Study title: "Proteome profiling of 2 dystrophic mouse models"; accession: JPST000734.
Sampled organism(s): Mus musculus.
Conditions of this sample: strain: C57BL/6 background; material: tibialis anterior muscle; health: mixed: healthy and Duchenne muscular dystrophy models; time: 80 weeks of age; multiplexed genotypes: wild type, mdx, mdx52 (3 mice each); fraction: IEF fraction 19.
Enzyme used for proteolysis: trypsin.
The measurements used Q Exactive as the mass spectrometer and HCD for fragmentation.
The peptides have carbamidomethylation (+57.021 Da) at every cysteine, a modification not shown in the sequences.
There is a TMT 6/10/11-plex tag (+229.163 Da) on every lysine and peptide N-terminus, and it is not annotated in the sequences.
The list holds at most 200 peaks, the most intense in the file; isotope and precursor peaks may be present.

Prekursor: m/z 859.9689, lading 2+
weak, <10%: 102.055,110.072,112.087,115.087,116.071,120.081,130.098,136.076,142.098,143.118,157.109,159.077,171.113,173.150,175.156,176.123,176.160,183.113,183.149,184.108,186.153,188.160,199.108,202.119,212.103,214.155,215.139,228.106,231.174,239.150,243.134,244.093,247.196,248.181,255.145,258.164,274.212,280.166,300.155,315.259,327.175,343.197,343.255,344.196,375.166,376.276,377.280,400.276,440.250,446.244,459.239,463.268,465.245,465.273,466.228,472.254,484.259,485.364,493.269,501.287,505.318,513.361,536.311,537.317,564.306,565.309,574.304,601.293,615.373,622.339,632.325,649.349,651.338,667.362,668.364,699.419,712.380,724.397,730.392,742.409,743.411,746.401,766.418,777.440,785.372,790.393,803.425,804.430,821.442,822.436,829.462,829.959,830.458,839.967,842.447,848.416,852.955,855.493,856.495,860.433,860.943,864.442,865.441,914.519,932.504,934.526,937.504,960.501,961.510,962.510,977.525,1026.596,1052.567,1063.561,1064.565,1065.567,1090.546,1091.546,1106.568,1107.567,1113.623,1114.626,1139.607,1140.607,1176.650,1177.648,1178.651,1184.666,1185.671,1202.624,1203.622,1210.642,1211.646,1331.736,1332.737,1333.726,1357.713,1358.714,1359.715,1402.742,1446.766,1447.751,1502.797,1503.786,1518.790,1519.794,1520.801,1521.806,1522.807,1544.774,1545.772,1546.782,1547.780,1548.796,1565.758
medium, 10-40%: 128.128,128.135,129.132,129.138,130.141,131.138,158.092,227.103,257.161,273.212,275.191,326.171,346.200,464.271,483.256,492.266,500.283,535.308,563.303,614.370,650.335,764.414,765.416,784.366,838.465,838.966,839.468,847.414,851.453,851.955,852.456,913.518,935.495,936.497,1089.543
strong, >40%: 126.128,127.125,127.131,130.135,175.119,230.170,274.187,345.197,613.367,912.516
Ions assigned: Imm-E 102.055 | Imm-R-NH3 112.087 | Imm-F 120.081 | reporter 126.128 | reporter 127.125 | reporter 127.131 | reporter 128.128 | reporter 128.135 | reporter 129.132 | reporter 129.138 | reporter 130.135 | reporter 130.141 | reporter 131.138 | internal GI-CO 143.118 | y1-H2O 157.109 | y1-NH3 158.092 | internal AS 159.077 | internal GI 171.113 | y1 175.119 | y1 M+1 176.123 | internal PE-CO 199.108 | internal IE-CO 215.139 | internal PE 227.103 | internal PE M+1 228.106 | whole tag 230.170 | whole tag M+1 231.174 | internal IE 243.134 | y2-NH3 257.161 | y2-NH3 M+1 258.164 | y2 274.187 | y2 M+1 275.191 | internal GIE 300.155 | internal PEV 326.171 | internal PEV M+1 327.175 | b1 345.197 | b1 M+1 346.200 | a2 464.271 | a2 M+1 465.273 | y4-NH3 483.256 | y4-NH3 M+1 484.259 | b2 492.266 | b2 M+1 493.269 | y4 500.283 | y4 M+1 501.287 | y9^2 535.308 | b3 563.303 | b3 M+1 564.306 | b3 M+2 565.309 | y5 613.367 | y5 M+1 614.370 | y5 M+2 615.373 | a4 622.339 | b4-H2O 632.325 | b4 650.335 | b4 M+1 651.338 | y6-H2O 724.397 | y6 742.409 | y6 M+1 743.411 | b5-NH3 790.393 | y7-NH3 838.465 | y7-NH3 M+1 839.468 | b6-NH3 847.414 | b6-NH3 M+1 848.416 | p-NH3^2 851.453 | p-NH3^2 M+1 851.955 | p-NH3^2 M+2 852.456 | p-NH3^2 M+3 852.955 | y7 855.493 | y7 M+1 856.495 | b6 864.442 | b6 M+1 865.441 | y8 912.516 | y8 M+1 913.518 | y8 M+2 914.519 | b7-NH3 960.501 | b7-NH3 M+1 961.510 | b7-NH3 M+2 962.510 | b7 977.525 | y9-NH3 1052.567 | b8-NH3 1089.543 | b8-NH3 M+1 1090.546 | b8-NH3 M+2 1091.546 | b8 1106.568 | b8 M+1 1107.567 | y10-NH3 1139.607 | y10-NH3 M+1 1140.607 | b9-NH3 1202.624 | b9-NH3 M+1 1203.622 | y11-NH3 1210.642 | y11-NH3 M+1 1211.646 | y12-NH3 1357.713 | y12-NH3 M+1 1358.714 | y12-NH3 M+2 1359.715
First choice: DFASR(+0.98)GIEIPEVR
Confidence: 90%
PTMs: citrullination on R5; Molecular formula: C73[13C]4H124N19[15N]O24; Intensity explained: 73%; Bonds covered: 11 of 12; From protein: Dihydrolipoyl dehydrogenase, mitochondrial (Dld, O08749); Species: Mus musculus; Measured neutral mass: 1717.923 Da